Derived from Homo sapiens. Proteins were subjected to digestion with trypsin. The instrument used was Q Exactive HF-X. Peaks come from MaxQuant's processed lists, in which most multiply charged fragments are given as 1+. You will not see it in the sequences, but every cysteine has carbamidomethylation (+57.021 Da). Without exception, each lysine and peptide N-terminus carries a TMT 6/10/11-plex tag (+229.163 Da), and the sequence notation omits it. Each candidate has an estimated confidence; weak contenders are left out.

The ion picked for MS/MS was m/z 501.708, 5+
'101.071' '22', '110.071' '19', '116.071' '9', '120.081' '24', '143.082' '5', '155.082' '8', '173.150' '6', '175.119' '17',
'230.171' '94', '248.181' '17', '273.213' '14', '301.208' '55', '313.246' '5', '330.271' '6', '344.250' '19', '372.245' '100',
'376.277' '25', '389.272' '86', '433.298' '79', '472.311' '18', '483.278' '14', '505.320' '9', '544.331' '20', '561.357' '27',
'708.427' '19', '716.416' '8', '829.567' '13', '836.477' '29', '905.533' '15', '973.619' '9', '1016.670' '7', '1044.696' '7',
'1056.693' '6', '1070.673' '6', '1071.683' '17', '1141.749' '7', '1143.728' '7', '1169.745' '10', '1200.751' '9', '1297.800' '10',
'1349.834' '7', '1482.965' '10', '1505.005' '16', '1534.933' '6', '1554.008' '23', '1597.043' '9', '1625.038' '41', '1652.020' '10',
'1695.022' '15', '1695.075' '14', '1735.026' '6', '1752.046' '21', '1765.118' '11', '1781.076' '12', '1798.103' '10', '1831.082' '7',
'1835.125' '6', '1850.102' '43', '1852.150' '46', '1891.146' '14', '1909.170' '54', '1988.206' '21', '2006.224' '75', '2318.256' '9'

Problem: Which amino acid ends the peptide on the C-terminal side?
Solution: K = lysine.

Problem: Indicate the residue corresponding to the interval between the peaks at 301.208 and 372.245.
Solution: Gap of 71.037 observed, consistent with residue mass 71.037 for alanine (A).

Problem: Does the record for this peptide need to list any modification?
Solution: No, there is none to report.

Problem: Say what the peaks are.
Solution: imm. Q at 101.071 | imm. F at 120.081 | tag ion at 230.171 | a1 at 273.213 | b1 at 301.208 | a2 at 344.250 | b2 at 372.245 | y1 at 376.277 | y2 at 433.298 | a3 at 472.311 | b3-NH3 at 483.278 | y3-NH3 at 544.331 | y3 at 561.357 | y4 at 708.427 | internal-GKGK at 829.567 | y5 at 836.477 | y8 at 1349.834 | b11-NH3 at 1652.020 | y12-NH3 at 1891.146 | y13-NH3 at 1988.206

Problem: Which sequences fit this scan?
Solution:
  AAQPGSGKGKVQFQGK, probability 99%

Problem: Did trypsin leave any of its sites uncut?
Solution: 2: after K8 and K10.

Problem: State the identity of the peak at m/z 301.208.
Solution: The m/z 301.208 peak is b1, meaning the first residue (A), charge 1+.

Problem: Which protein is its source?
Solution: Lupus La protein (SSB, P05455), residues 345 to 360.

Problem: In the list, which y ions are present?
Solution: y1, y2, y3, y4, y5 and y8.